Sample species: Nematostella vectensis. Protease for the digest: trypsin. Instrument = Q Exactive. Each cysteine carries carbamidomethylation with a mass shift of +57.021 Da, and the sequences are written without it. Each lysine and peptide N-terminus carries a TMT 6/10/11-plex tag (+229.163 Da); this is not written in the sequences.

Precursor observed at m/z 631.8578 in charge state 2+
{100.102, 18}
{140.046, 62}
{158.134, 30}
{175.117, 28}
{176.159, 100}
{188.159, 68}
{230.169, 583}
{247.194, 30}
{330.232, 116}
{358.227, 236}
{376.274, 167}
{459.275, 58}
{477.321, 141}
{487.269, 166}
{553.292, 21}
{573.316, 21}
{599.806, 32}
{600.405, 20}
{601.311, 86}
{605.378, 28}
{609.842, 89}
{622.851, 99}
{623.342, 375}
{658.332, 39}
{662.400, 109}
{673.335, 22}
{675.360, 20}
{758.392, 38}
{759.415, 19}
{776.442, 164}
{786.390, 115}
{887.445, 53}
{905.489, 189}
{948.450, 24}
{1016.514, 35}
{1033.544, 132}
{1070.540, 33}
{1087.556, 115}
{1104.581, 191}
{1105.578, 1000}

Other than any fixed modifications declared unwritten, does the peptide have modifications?
No, none to report.

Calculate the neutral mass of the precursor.
1261.701 Da, i.e. (m/z − 1.00728) × 2.

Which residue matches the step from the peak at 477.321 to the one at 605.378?
Measured gap 128.057 versus residue mass 128.059: a match to glutamine (Q).

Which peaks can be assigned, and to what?
| m/z | ion |
|---|---|
| 230.169 | cleaved tag |
| 330.232 | a1 |
| 358.227 | b1 |
| 376.274 | y1 |
| 459.275 | a2 |
| 477.321 | y2 |
| 487.269 | b2 |
| 573.316 | a3 |
| 601.311 | b3 |
| 605.378 | y3 |
| 622.851 | precursor-H2O^2+ |
| 623.342 | precursor-NH3^2+ |
| 658.332 | b4 |
| 662.400 | y4 |
| 758.392 | a5 |
| 759.415 | y5-NH3 |
| 776.442 | y5 |
| 786.390 | b5 |
| 887.445 | b6 |
| 905.489 | y6 |

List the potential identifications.
1. QENGQTK | 99%